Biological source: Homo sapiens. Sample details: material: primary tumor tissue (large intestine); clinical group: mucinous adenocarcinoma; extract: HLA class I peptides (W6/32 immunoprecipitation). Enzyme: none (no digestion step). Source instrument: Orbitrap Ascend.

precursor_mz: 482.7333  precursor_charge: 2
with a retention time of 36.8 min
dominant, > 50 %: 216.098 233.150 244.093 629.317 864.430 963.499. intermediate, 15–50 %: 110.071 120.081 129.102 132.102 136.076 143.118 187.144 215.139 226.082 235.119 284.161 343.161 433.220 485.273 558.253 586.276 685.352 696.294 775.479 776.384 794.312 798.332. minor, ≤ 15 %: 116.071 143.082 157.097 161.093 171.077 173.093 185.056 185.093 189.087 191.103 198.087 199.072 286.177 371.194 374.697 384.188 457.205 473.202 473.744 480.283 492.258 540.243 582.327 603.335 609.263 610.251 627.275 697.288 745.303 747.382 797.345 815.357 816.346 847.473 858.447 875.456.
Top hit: NEVNTSSTI [99%]
Chemical formula: C38H65N11O18 | Theoretical neutral mass: 963.4509 Da | Precursor mass error: +1.2 ppm | Explained intensity: 30% | Source protein: Platelet-derived growth factor receptor beta (PDGFRB, P09619) | Position in protein: 1050-1058 | Organism: Homo sapiens | Neutral mass: 963.452 Da
Peaks accounted for: {"132.10": "y1", "233.15": "y2", "244.09": "b2", "343.16": "b3", "457.21": "b4", "558.25": "b5", "215.14": "y2-H2O", "226.08": "b2-H2O", "540.24": "b5-H2O", "627.28": "b6-H2O", "815.36": "b8-H2O", "216.10": "a2"}